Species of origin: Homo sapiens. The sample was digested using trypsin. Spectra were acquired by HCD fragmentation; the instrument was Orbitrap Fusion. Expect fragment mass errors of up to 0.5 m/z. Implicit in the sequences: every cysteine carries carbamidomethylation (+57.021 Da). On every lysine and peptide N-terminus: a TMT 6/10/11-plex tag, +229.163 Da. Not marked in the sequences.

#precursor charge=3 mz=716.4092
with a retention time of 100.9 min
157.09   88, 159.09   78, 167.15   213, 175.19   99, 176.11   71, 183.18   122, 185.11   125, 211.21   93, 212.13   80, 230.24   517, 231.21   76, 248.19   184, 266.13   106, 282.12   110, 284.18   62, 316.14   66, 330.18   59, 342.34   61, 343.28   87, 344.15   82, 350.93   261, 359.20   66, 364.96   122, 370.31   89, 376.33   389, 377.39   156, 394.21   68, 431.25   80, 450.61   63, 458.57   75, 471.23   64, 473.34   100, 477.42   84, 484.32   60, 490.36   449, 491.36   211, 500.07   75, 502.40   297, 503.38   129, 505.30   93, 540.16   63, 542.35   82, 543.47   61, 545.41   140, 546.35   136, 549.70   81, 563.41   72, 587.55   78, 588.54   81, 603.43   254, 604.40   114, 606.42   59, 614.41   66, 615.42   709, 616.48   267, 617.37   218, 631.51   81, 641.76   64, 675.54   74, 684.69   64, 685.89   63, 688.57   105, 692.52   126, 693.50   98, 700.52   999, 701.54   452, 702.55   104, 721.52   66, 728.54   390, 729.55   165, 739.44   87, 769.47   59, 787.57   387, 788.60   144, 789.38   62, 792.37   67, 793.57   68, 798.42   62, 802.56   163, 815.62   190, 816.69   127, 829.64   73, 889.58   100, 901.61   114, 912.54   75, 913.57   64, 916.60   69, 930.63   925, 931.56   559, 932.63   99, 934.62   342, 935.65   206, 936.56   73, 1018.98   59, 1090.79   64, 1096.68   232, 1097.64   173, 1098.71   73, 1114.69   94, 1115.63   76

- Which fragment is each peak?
  376.33 y1 +K, 490.36 y2 +N, 603.43 y3 +L, 700.52 y4 +P, 350.93 y4++, 787.57 y5 +S, 934.62 y6 +F, 431.25 b2 +NS, 502.40 b3 +A, 615.42 b4 +I, 728.54 b5 +L, 815.62 b6 +S, 930.63 b7 +D, 1114.69 b9 +PS, 829.64 b14++, 473.34 y2-NH3, 769.47 y5-H2O, 916.60 y6-H2O, 484.32 b3-H2O, 912.54 b7-H2O, 505.30 b8-H2O++, 1096.68 b9-H2O, 503.38 b3 iso1, 604.40 y3 iso1, 616.48 b4 iso1, 701.54 y4 iso1, 729.55 b5 iso1, 788.60 y5 iso1, 816.69 b6 iso1, 931.56 b7 iso1, 935.65 y6 iso1, 1097.64 b9-H2O iso1, 1115.63 b9 iso1

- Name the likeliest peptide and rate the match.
  NSAILSDPSVFSPLNK
Confidence in the match: secure